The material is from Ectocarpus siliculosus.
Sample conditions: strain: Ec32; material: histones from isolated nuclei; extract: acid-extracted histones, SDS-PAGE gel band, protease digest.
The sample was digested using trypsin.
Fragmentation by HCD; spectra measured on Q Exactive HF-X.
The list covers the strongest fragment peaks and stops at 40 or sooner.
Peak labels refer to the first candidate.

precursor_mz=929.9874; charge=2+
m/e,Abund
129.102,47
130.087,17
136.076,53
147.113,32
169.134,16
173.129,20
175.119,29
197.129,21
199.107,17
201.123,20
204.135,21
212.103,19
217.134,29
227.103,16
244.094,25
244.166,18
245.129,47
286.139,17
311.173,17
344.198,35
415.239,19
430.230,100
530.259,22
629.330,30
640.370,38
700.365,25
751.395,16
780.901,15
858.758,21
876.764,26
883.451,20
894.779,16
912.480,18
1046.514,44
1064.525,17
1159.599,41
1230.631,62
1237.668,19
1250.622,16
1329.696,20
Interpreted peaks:
ion	m/z
y1	147.11
y2	204.14
y4	430.23
y6	640.37
y8	883.45
y9	1046.51
y10	1159.60
y11	1230.63
y12	1329.70
b3	286.14
b5	530.26
b6	629.33
b7	700.37
y1-18	129.10
y1-17	130.09
y7-17	751.40
internal-PE-28	199.11
internal-PF-28	217.13
internal-PE	227.10
internal-DQ	244.09
internal-PF	245.13
internal-PFV	344.20
immonium Y	136.08
Top hit: LGDPFVALYDQPLPEGK
Probability: 0.99
Mods: none; Monoisotopic mass: 1857.9513 Da; Intensity explained: 70%; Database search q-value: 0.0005; Precursor neutral mass: 1857.960 Da